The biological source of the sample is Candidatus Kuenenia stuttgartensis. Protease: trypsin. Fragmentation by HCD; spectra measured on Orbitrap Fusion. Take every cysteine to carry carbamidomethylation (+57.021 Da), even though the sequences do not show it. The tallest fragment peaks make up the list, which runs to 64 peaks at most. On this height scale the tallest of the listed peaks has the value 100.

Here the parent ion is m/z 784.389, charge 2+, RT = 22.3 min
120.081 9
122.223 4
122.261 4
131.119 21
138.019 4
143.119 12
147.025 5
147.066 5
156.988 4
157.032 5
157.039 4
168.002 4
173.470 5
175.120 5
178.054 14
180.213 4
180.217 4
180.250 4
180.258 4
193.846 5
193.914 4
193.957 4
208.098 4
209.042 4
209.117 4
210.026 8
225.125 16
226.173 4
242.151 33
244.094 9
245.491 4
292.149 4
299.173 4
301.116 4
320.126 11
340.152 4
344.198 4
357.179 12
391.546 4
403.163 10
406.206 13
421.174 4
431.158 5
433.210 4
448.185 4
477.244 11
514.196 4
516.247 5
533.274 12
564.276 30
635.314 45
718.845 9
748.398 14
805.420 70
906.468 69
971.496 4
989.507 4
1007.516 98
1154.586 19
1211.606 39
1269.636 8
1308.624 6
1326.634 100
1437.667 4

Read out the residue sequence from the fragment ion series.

Precursor at m/z 784.389 and 2+, hence neutral mass 1566.763 Da.

With water plus a proton (19.018) as the starting point, the y ladder from the C-terminus reads:
y1 175.120: +156.102 = R
y(n) 406.206: +231.086 = a gap that may be A + C(+57.02) (this step gives no order)
y(n) 477.244: +71.038 = A
y(n) 564.276: +87.032 = S
y(n) 635.314: +71.038 = A
y(n) 748.398: +113.084 = L/I
y(n) 805.420: +57.022 = G
y(n) 906.468: +101.048 = T
y(n) 1007.516: +101.048 = T
y(n) 1154.586: +147.070 = F
y(n) 1211.606: +57.020 = G
y(n) 1326.634: +115.028 = D
Gap from the last y ion to MH+: 241.14 = a gap that may be L/I + Q (this step gives no order)

b series read N-terminus first; origin at a proton (1.007):
b2 242.151: +241.144 = a gap that may be L/I + Q (this step gives no order)
b3 357.179: +115.028 = D

That gives {241.144}DGFTTGLASA{231.086}R; these steps do not settle the rest. Each L may be isoleucine.

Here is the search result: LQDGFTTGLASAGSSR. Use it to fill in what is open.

241.144 = LQ (calculated 241.143)
231.086 = GSS (calculated 231.086)
Peptide mass: 1566.764 Da (calculated).

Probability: 99%
Peak assignments: 120.081 [imm. F] | 175.120 [y1+] | 225.125 [b2-NH3+] | 242.151 [b2+] | 244.094 [internal QD] | 301.116 [internal QDG] | 320.126 [internal DGF] | 340.152 [b3-NH3+] | 357.179 [b3+] | 406.206 [y4+] | 421.174 [internal DGFT] | 448.185 [internal QDGF] | 477.244 [y5+] | 564.276 [y6+] | 635.314 [y7+] | 718.845 [y15-H2O++] | 748.398 [y8+] | 805.420 [y9+] | 906.468 [y10+] | 989.507 [y11-H2O+] | 1007.516 [y11+] | 1154.586 [y12+] | 1211.606 [y13+] | 1308.624 [y14-H2O+] | 1326.634 [y14+] | 1437.667 [y15-NH3+]